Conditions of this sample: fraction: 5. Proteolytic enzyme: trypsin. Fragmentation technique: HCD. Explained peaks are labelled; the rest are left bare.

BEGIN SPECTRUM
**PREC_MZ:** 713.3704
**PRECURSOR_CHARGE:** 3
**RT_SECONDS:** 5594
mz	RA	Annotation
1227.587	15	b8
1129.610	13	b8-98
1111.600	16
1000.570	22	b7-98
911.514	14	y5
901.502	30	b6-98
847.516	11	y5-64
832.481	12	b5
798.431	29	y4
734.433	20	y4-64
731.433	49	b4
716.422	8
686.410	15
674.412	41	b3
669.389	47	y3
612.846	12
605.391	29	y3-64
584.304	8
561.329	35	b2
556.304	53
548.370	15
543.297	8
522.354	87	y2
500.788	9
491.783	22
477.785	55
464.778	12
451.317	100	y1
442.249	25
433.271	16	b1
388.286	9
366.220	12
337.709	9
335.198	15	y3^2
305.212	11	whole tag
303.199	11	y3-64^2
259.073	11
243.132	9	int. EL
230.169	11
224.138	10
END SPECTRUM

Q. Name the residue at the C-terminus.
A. K, lysine.

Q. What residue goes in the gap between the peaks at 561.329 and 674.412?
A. Between the peaks lies a gap of 113.083, matching leucine or isoleucine (L/I), for which the residue mass is 113.084.

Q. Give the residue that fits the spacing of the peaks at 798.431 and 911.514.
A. The spacing comes out at 113.083. That corresponds to leucine or isoleucine (L/I), residue mass 113.084.

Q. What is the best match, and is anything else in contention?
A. [TMTpro]-QQLGTS[Phospho]VELEM[Oxidation]AK[TMTpro]
Match probability: 95%

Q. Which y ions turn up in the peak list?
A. y1, y2, y3, y4 and y5.

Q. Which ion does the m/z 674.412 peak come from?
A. Peak m/z 674.412 -> b3: the first 3 residues (QQL), charge 1+.

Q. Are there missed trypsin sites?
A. No missed sites.

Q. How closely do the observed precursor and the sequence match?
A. By calculation the m/z is 713.3735, which means an error of -4.4 ppm.